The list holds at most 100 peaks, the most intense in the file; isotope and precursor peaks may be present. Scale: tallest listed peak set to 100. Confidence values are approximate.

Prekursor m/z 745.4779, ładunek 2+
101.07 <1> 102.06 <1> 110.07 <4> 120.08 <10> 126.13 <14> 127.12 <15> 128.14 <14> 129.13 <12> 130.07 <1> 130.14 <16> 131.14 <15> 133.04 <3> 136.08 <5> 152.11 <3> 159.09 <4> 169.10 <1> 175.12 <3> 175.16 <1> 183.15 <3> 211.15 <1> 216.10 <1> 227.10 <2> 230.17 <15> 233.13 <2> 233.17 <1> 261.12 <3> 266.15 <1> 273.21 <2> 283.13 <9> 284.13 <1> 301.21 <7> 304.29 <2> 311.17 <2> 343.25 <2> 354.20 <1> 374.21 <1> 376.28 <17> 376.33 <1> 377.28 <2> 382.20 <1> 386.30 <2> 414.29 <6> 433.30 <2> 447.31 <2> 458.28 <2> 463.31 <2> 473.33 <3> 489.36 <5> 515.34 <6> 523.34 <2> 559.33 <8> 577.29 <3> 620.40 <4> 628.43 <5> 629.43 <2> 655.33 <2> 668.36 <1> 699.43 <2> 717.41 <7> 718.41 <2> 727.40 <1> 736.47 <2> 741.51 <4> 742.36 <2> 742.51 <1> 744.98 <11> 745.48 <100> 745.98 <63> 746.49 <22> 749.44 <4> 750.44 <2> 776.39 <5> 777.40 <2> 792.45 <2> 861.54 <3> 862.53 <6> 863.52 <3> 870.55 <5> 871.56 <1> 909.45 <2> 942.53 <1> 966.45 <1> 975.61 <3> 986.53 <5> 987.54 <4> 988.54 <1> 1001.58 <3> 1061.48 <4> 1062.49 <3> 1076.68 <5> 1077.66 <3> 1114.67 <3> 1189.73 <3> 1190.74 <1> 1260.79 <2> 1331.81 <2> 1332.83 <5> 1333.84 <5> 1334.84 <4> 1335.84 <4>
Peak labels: y1 +K[+229.1629] (376.28) | y2 +I (489.36) | y3 +M (620.40) | y4 +E (749.44) | y5 +L (862.53) | y6 +I (975.61) | y7 +T (1076.68) | y8 +I (1189.73) | b1 +[+229.1629]-A (301.21) | b2 +I (414.29) | b3 +T (515.34) | b4 +I (628.43) | b5 +L (741.51) | b6 +E (870.55) | b7 +M (1001.58) | b8 +I (1114.67) | a1 (273.21) | a2 (386.30) | precursor-H2O++ (736.47) | immonium E (102.06) | tag ion (230.17) | tag reporter (126.13) | tag reporter (127.12) | tag reporter (128.14) | tag reporter (129.13) | tag reporter (130.14) | tag reporter (131.14) | y1 M+1 (377.28) | b4 M+1 (629.43) | b5 M+1 (742.51) | b6 M+1 (871.56) | y8 M+1 (1190.74)
Leading candidate: [+229.1629]-AITILEMIK[+229.1629]
P(correct): 99%
Modifications: a TMT 6/10/11-plex tag on the N-terminus and a TMT 6/10/11-plex tag on K9 | Calculated monoisotopic mass: 1488.9355 Da | Precursor error: +3.8 ppm | Matched intensity: 35% | Cleavages seen: 8 of 8

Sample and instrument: The sample derives from Rattus norvegicus. Conditions of this sample: material: adenohypophysis; multiplexed conditions: negative control and GnRH (gonadorelin) treated. The proteins had been digested by trypsin. These are HCD spectra acquired on Q Exactive HF.